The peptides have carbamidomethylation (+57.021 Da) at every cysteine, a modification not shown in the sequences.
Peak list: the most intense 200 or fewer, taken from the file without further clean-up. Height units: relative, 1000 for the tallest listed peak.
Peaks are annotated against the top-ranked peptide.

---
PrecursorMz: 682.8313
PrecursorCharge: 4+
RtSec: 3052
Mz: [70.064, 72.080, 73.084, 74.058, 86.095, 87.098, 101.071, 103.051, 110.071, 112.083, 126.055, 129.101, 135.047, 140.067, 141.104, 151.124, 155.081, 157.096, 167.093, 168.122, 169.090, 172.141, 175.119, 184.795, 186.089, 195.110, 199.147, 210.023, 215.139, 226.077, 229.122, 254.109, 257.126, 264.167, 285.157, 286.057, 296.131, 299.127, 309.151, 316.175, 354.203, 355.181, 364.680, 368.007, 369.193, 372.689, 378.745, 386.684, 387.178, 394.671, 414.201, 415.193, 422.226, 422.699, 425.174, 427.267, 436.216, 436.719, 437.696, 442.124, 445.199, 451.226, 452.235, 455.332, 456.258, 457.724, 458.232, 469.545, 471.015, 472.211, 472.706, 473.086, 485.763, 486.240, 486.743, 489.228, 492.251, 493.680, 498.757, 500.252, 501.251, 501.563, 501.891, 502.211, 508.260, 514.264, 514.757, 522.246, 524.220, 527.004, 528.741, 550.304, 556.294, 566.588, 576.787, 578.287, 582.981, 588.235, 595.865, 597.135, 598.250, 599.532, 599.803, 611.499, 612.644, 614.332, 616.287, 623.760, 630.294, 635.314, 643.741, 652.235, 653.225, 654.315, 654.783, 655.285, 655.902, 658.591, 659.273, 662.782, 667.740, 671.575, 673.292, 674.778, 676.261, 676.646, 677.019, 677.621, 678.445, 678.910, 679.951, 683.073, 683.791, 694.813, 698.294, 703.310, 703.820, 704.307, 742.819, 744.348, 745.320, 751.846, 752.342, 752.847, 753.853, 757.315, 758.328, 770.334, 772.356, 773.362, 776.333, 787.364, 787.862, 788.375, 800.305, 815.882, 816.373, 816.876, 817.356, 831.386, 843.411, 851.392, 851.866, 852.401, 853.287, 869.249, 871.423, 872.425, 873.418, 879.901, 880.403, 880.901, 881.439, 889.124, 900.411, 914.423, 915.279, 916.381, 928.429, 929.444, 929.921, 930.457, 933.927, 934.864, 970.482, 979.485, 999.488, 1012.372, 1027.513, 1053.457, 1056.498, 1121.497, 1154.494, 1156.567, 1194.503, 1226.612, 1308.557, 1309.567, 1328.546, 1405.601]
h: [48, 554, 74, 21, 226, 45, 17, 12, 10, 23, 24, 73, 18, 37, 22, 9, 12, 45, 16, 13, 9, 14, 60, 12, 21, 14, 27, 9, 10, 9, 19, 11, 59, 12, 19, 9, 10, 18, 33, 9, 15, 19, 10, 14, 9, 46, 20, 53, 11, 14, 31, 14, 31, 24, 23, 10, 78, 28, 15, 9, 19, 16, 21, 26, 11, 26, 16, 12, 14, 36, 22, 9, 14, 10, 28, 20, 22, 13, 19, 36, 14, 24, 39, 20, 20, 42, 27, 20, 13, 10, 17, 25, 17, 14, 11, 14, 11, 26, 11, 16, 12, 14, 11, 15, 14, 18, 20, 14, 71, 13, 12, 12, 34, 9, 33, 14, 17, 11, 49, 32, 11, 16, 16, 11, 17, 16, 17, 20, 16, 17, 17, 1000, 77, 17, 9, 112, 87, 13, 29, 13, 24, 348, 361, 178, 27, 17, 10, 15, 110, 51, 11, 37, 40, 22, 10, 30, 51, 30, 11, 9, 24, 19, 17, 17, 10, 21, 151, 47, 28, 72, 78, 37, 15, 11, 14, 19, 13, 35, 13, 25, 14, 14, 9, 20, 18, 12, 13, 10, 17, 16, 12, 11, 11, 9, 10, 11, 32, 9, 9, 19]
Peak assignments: [(72.080, "Imm-V"), (752.342, "y14(2+) isotope"), (751.846, "y14(2+)"), (86.095, "Imm-L/I"), (752.847, "y14(2+) 2nd isotope"), (871.423, "b9"), (703.310, "y13(2+)"), (772.356, "b8"), (880.403, "y18(2+) isotope"), (436.216, "b9(2+)"), (73.084, "Imm-V isotope"), (129.101, "VG-CO internal"), (879.901, "y18(2+)"), (630.294, "y5"), (175.119, "y1"), (257.126, "GAGA internal"), (386.684, "b8(2+)"), (773.362, "b8 isotope"), (659.273, "b7"), (70.064, "Imm-P"), (872.425, "b9 isotope"), (157.096, "VG internal"), (87.098, "Imm-L/I isotope"), (514.264, "b11(2+)"), (787.862, "y15(2+) isotope"), (880.901, "y18(2+) 2nd isotope"), (787.364, "y15(2+)"), (916.381, "y8"), (654.783, "y12(2+)"), (1308.557, "y12"), (815.882, "y16(2+)"), (436.719, "b9(2+) isotope"), (588.235, "b6"), (929.444, "y19(2+)"), (501.563, "y14(3+)"), (745.320, "y6"), (186.089, "GAG internal"), (851.392, "y17(2+)"), (285.157, "VGAG internal"), (1405.601, "y13"), (970.482, "b10"), (1027.513, "b11"), (694.813, "y13-NH3(2+)"), (1053.457, "y9"), (578.287, "b13(2+)"), (655.285, "y12(2+) isotope"), (155.081, "PG internal"), (1226.612, "b14"), (1154.494, "y10"), (1194.503, "y11-NH3"), (110.071, "Imm-H"), (1309.567, "y12 isotope"), (369.193, "y3-H2O")]
Proposed peptide: GDRDSGAIVVGAGAPPPGTHGNDWGPDR
Probability correct: 0.99
Also possible: none
Modifications: none
Calculated mass: 2727.2750 Da
Precursor neutral mass: 2727.296 Da
Stretches of unproven order: G1-G6, P17-G18, G21-N22, W24-D27

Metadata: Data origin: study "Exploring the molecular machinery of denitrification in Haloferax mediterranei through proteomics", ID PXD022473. Sample origin: Haloferax mediterranei ATCC 33500. The sample: strain: R-4 (ATCC 33500); material: membrane fraction (detergent micelles); genotype: wild type; treatment: anaerobic with 50 mM nitrate (denitrifying); time: 6 days anaerobic incubation; medium: 20% salt water with 0.5% yeast extract; extract: Triton X-100 solubilised membrane proteins; method: reversed-phase peptide LC, positive ESI QTOF, Auto MS/MS. Proteolysis was carried out with trypsin. Fragmented using CID.